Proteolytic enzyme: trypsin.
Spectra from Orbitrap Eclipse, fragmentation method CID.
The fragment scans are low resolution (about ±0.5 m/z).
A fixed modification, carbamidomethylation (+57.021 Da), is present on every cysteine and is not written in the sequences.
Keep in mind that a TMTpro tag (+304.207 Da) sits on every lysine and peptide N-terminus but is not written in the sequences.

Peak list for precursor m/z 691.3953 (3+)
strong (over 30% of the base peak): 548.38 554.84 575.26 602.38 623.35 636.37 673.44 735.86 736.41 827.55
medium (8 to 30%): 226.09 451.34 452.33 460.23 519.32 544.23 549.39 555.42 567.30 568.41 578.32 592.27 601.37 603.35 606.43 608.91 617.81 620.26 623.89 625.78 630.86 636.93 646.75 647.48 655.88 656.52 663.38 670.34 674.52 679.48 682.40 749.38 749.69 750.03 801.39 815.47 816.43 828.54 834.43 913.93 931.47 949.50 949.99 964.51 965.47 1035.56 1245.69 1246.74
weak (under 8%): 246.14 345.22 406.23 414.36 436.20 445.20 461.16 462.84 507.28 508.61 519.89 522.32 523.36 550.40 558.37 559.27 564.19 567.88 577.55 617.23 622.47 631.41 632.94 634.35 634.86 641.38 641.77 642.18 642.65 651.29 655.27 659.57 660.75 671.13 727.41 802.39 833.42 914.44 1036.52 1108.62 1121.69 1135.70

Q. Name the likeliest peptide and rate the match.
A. TPVPQPLAYLIDDVAR - 99%

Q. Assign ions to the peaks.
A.
246.14 y_2
345.22 y_3
460.23 y_4
575.26 y_5
801.39 y_7
964.51 y_8
1035.56 y_9
1245.69 y_11
623.35 y_11^2
735.86 y_13^2
834.43 y_15^2
406.23 b_1
602.38 b_3
827.55 b_5
1108.62 b_8
554.84 b_8^2
636.37 b_9^2
749.38 b_11^2
913.93 b_14^2
949.50 b_15^2
670.34 y_6-18
461.16 y_4 isotope
603.35 b_3 isotope
802.39 y_7 isotope
828.54 b_5 isotope
965.47 y_8 isotope
1036.52 y_9 isotope
1246.74 y_11 isotope

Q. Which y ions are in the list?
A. y2, y3, y4, y5, y7, y8, y9, y11, y13 and y15.

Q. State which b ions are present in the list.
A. b1, b3, b5, b8, b9, b11, b14 and b15.